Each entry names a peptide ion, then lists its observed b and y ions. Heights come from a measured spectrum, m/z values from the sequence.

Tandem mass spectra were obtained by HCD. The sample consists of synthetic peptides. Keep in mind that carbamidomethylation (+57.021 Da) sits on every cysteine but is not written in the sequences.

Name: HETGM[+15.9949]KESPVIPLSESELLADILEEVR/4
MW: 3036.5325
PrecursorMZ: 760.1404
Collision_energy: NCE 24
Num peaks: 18
175.119 33 y(1)
274.187 22 y(2)
403.230 22 y(3)
532.273 78 y(4)
613.298 89 b(11)²⁺
645.357 78 y(5)
660.991 33 b(18)³⁺
698.686 44 b(19)³⁺
718.366 22 b(13)²⁺
722.365 22 b(20)³⁺
758.441 33 y(6)
826.403 22 b(15)²⁺
873.468 56 y(7)
934.441 100 b(17)²⁺
944.505 89 y(8)
990.983 67 b(18)²⁺
1057.589 33 y(9)
1140.557 33 b(21)²⁺

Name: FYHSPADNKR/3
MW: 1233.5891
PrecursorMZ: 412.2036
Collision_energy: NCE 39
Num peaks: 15
175.119 100 y(1)
209.132 17 y(3)²⁺
266.646 2 y(4)²⁺
303.214 20 y(2)
350.690 18 y(6)²⁺
394.206 4 y(7)²⁺
417.257 37 y(3)
448.198 17 b(3)
462.736 3 y(8)²⁺
532.284 22 y(4)
535.230 6 b(4)
544.268 2 y(9)²⁺
603.321 24 y(5)
700.374 54 y(6)
787.406 25 y(7)

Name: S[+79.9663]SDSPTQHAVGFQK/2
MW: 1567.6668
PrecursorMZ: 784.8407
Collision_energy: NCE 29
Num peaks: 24
147.113 11 y(1)
255.038 1 b(2)
275.171 9 y(2)
422.240 6 y(3)
457.097 2 b(4)
457.746 2 y(8)²⁺
479.261 36 y(4)
508.270 3 y(9)²⁺
556.796 43 y(10)²⁺
578.330 13 y(5)
600.312 100 y(11)²⁺
649.367 15 y(6)
657.826 8 y(12)²⁺
701.341 16 y(13)²⁺
786.426 22 y(7)
914.484 4 y(8)
920.315 3 b(8)
991.352 5 b(9)
1015.532 4 y(9)
1090.420 8 b(10)
1112.585 22 y(10)
1199.617 10 y(11)
1294.510 4 b(12)
1422.569 3 b(13)